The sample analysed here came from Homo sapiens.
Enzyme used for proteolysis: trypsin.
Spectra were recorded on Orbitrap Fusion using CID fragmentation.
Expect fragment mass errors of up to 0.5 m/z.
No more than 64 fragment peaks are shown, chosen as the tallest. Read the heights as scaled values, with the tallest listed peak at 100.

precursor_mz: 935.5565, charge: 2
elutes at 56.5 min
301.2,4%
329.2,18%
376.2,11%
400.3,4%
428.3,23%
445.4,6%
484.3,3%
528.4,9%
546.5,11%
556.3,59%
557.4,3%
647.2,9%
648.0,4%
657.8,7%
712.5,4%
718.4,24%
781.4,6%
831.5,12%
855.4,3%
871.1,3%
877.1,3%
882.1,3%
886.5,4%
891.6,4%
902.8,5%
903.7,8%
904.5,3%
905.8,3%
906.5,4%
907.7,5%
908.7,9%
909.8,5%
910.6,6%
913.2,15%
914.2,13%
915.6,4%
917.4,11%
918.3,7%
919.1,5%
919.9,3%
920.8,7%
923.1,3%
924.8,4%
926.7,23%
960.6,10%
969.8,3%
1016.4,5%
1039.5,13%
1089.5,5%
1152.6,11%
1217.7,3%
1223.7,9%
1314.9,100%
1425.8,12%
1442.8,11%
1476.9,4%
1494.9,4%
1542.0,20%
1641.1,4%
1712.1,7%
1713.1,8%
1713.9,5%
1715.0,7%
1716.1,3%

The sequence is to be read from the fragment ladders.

The precursor's neutral mass is 1869.098 Da, given m/z 935.5565 and charge 2+.

y series, reading in from the C-terminus, initial value water plus a proton (19.018):
y1 376.2: +357.2 = K(+229.16)
y? 546.5: +170.3 = possibly A + V, or G + L/I (order not shown)
y? 647.2: +100.7 = T
y? 718.4: +71.2 = A
y? 831.5: +113.1 = L/I
y? 960.6: +129.1 = E
y? 1089.5: +128.9 = E
y? 1217.7: +128.2 = Q
y? 1314.9: +97.2 = P
y? 1442.8: +127.9 = Q
y? 1542.0: +99.2 = V
From the last y ion up to MH+: 328.1 = V with the terminal +229.16

b series | from N-terminus | start H+ (1.007):
b1 329.2: +328.2 = V with the terminal +229.16
b2 428.3: +99.1 = V
b3 556.3: +128.0 = Q
b5 781.4: +225.1 = possibly P + Q (order not shown)
b6 910.6: +129.2 = E
b7 1039.5: +128.9 = E
b8 1152.6: +113.1 = L/I
b9 1223.7: +71.1 = A
b11 1494.9: +271.2 = possibly D + R (order not shown)
What is left from the last b ion to MH+ less water: 357.2 = K(+229.16)

That gives [TMT6plex]-VVQPQEELAT[170.3]K[TMT6plex]; these steps do not settle the rest. Any L could be I.

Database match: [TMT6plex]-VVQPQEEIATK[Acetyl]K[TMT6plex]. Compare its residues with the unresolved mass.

Gap 170.3 -> K[Acetyl] (170.106)
Its calculated mass is 1869.098 Da, and the precursor gives 1869.098.

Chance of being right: 0.99
Peak annotations:
- y1+, 376.2
- y2+, 546.5
- y3+, 647.2
- y4+, 718.4
- y5+, 831.5
- y6+, 960.6
- y7+, 1089.5
- y8+, 1217.7
- y9+, 1314.9
- y9++, 657.8
- y10+, 1442.8
- y11+, 1542.0
- b1+, 329.2
- b2+, 428.3
- b3+, 556.3
- b5+, 781.4
- b6+, 910.6
- b7+, 1039.5
- b8+, 1152.6
- b9+, 1223.7
- b11+, 1494.9
- y10-NH3+, 1425.8
- b11-H2O+, 1476.9
- a1+, 301.2
- a2+, 400.3
- a3+ or y2-H2O+, 528.4
- prec-H2O++, 926.7
- b3+ iso1, 557.4